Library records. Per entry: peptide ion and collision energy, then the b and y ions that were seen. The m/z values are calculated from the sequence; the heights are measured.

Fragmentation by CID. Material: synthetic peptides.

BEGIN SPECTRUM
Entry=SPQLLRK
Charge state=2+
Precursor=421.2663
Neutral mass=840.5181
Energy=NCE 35
ion at 147.113, 304 y1 | ion at 185.092, 104 b2 | ion at 265.195, 15 y4^2 | ion at 303.214, 159 y2 |
ion at 313.151, 97 b3 | ion at 329.224, 224 y5^2 | ion at 348.214, 304 b6^2 | ion at 377.750, 1000 y6^2 |
ion at 416.298, 220 y3 | ion at 426.235, 23 b4 | ion at 529.382, 418 y4 | ion at 539.319, 52 b5 |
ion at 657.441, 314 y5 | ion at 695.420, 222 b6 | ion at 754.493, 17 y6
END SPECTRUM

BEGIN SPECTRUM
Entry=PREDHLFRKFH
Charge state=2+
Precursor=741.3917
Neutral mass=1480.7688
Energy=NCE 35
ion at 254.161, 66 b2 | ion at 303.145, 31 y2 | ion at 383.204, 109 b3 | ion at 424.250, 16 y6^2 |
ion at 431.240, 6 y3 | ion at 448.225, 10 b7^2 | ion at 492.780, 5 y7^2 | ion at 498.231, 1000 b4 |
ion at 526.275, 84 b8^2 | ion at 550.293, 14 y8^2 | ion at 587.341, 111 y4 | ion at 590.323, 362 b9^2 |
ion at 635.290, 59 b5 | ion at 748.374, 10 b6 | ion at 847.494, 263 y6 | ion at 895.442, 12 b7 |
ion at 984.553, 893 y7 | ion at 1051.543, 23 b8 | ion at 1099.580, 26 y8 | ion at 1179.638, 4 b9 |
ion at 1228.622, 34 y9
END SPECTRUM

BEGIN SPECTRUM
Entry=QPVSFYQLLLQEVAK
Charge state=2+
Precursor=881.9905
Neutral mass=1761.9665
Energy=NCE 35
ion at 317.218, 174 y3 | ion at 325.187, 21 b3 | ion at 412.219, 12 b4 | ion at 446.261, 564 y4 |
ion at 457.289, 31 y8^2 | ion at 559.287, 30 b5 | ion at 574.320, 764 y5 | ion at 676.385, 56 y11^2 |
ion at 687.404, 928 y6 | ion at 719.901, 146 y12^2 | ion at 722.351, 48 b6 | ion at 769.435, 291 y13^2 |
ion at 800.488, 864 y7 | ion at 817.961, 147 y14^2 | ion at 850.409, 135 b7 | ion at 913.572, 596 y8 |
ion at 963.493, 60 b8 | ion at 1041.630, 654 y9 | ion at 1076.578, 25 b9 | ion at 1189.662, 106 b10 |
ion at 1204.694, 1000 y10 | ion at 1317.720, 31 b11 | ion at 1351.762, 164 y11 | ion at 1438.794, 235 y12 |
ion at 1446.763, 60 b12 | ion at 1537.862, 49 y13 | ion at 1616.868, 11 b14 | ion at 1634.915, 36 y14
END SPECTRUM

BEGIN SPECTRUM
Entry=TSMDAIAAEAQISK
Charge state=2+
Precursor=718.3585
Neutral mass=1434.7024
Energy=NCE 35
ion at 234.145, 57 y2 | ion at 320.127, 4 b3 | ion at 347.229, 67 y3 | ion at 409.224, 5 y8^2 |
ion at 435.154, 50 b4 | ion at 475.287, 178 y4 | ion at 501.285, 11 y10^2 | ion at 506.192, 87 b5 |
ion at 546.325, 225 y5 | ion at 619.276, 301 b6 | ion at 624.319, 96 y12^2 | ion at 675.367, 369 y6 |
ion at 690.313, 469 b7 | ion at 746.404, 574 y7 | ion at 761.350, 107 b8 | ion at 817.441, 1000 y8 |
ion at 890.392, 115 b9 | ion at 930.525, 323 y9 | ion at 961.430, 157 b10 | ion at 1001.563, 109 y10 |
ion at 1089.488, 94 b11 | ion at 1116.589, 85 y11 | ion at 1202.572, 158 b12 | ion at 1247.630, 31 y12 |
ion at 1289.604, 99 b13 | ion at 1334.662, 1 y13
END SPECTRUM

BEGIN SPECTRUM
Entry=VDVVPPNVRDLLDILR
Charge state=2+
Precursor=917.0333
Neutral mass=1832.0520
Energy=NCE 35
ion at 288.203, 4 y2 | ion at 314.171, 10 b3 | ion at 401.287, 178 y3 | ion at 413.239, 5 b4 |
ion at 510.292, 22 b5 | ion at 516.314, 12 y4 | ion at 546.296, 2 b10^2 | ion at 556.843, 2 y9^2 |
ion at 607.345, 6 b6 | ion at 613.864, 6 y10^2 | ion at 629.398, 16 y5 | ion at 659.380, 7 b12^2 |
ion at 662.391, 19 y11^2 | ion at 710.917, 171 y12^2 | ion at 716.893, 4 b13^2 | ion at 721.388, 5 b7 |
ion at 742.482, 171 y6 | ion at 760.451, 56 y13^2 | ion at 773.435, 132 b14^2 | ion at 809.986, 1000 y14^2 |
ion at 857.509, 37 y7 | ion at 867.499, 21 y15^2 | ion at 976.557, 14 b9 | ion at 1013.610, 11 y8 |
ion at 1091.584, 153 b10 | ion at 1112.679, 3 y9 | ion at 1204.668, 7 b11 | ion at 1226.722, 4 y10 |
ion at 1317.753, 15 b12 | ion at 1323.774, 8 y11 | ion at 1420.827, 22 y12 | ion at 1432.779, 330 b13 |
ion at 1519.896, 3 y13 | ion at 1545.864, 13 b14 | ion at 1658.948, 52 b15 | ion at 1733.991, 1 y15
END SPECTRUM

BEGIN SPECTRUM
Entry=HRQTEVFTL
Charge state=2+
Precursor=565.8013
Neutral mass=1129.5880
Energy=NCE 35
ion at 233.150, 156 y2 | ion at 262.140, 3 b4^2 | ion at 294.167, 32 b2 | ion at 326.662, 53 b5^2 |
ion at 376.196, 263 b6^2 | ion at 380.218, 68 y3 | ion at 422.226, 10 b3 | ion at 449.730, 741 b7^2 |
ion at 479.286, 59 y4 | ion at 497.272, 4 y8^2 | ion at 500.254, 1000 b8^2 | ion at 523.274, 29 b4 |
ion at 608.329, 11 y5 | ion at 652.316, 161 b5 | ion at 709.377, 5 y6 | ion at 751.385, 418 b6 |
ion at 837.435, 12 y7 | ion at 898.453, 334 b7 | ion at 993.536, 14 y8 | ion at 999.501, 17 b8
END SPECTRUM

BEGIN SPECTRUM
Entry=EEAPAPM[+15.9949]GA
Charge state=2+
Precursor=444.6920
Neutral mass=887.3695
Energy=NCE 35
ion at 147.076, 37 y2 | ion at 259.092, 13 b2 | ion at 294.112, 17 y3 | ion at 330.130, 50 b3 |
ion at 391.165, 1000 y4 | ion at 427.182, 122 b4 | ion at 462.202, 31 y5 | ion at 498.219, 304 b5 |
ion at 559.254, 160 y6 | ion at 595.272, 16 b6 | ion at 630.292, 21 y7 | ion at 742.308, 99 b7 |
ion at 759.334, 2 y8 | ion at 799.329, 37 b8
END SPECTRUM

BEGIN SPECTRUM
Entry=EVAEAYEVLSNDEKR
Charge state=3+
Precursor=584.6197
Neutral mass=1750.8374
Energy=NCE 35
ion at 175.119, 11 y1 | ion at 229.118, 15 b2 | ion at 274.145, 6 y4^2 | ion at 300.155, 3 b3 |
ion at 303.214, 12 y2 | ion at 331.167, 10 y5^2 | ion at 374.683, 35 y6^2 | ion at 429.198, 14 b4 |
ion at 431.225, 43 y7^2 | ion at 432.257, 4 y3 | ion at 480.759, 55 y8^2 | ion at 500.235, 11 b5 |
ion at 545.280, 181 y9^2 | ion at 547.283, 26 y4 | ion at 626.812, 353 y10^2 | ion at 662.331, 1000 y11^2 |
ion at 663.298, 792 b6 | ion at 726.852, 674 y12^2 | ion at 748.358, 2 y6 | ion at 762.370, 542 y13^2 |
ion at 792.341, 7 b7 | ion at 811.905, 24 y14^2 | ion at 861.442, 1 y7 | ion at 891.409, 4 b8 |
ion at 960.511, 2 y8 | ion at 1004.494, 2 b9 | ion at 1091.526, 1 b10 | ion at 1449.638, 1 b13
END SPECTRUM

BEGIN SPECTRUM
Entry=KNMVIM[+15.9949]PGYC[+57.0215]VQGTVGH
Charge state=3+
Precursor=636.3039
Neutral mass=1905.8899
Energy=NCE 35
ion at 207.111, 2 y4^2 | ion at 213.098, 33 y2 | ion at 237.131, 4 b4^2 | ion at 243.145, 17 b2 |
ion at 293.673, 4 b5^2 | ion at 299.651, 30 y6^2 | ion at 312.167, 131 y3 | ion at 349.185, 38 y7^2 |
ion at 367.190, 70 b6^2 | ion at 374.186, 14 b3 | ion at 413.214, 48 y4 | ion at 415.717, 15 b7^2 |
ion at 429.200, 86 y8^2 | ion at 444.228, 67 b8^2 | ion at 470.236, 295 y5 | ion at 473.254, 61 b4 |
ion at 510.732, 52 y9^2 | ion at 525.759, 269 b9^2 | ion at 539.243, 26 y10^2 | ion at 586.338, 281 b5 |
ion at 587.769, 1000 y11^2 | ion at 598.294, 261 y6 | ion at 605.774, 327 b10^2 | ion at 655.309, 188 b11^2 |
ion at 661.287, 345 y12^2 | ion at 697.363, 230 y7 | ion at 717.829, 59 y13^2 | ion at 719.338, 294 b12^2 |
ion at 733.374, 424 b6 | ion at 747.849, 59 b13^2 | ion at 767.363, 32 y14^2 | ion at 798.373, 86 b14^2 |
ion at 830.426, 23 b7 | ion at 832.883, 26 y15^2 | ion at 847.907, 33 b15^2 | ion at 857.393, 338 y8 |
ion at 876.418, 55 b16^2 | ion at 887.448, 60 b8 | ion at 889.905, 47 y16^2 | ion at 1020.457, 65 y9 |
ion at 1050.511, 54 b9 | ion at 1077.478, 14 y10 | ion at 1174.531, 90 y11 | ion at 1210.542, 23 b10 |
ion at 1309.610, 22 b11 | ion at 1321.566, 1 y12 | ion at 1494.690, 1 b13
END SPECTRUM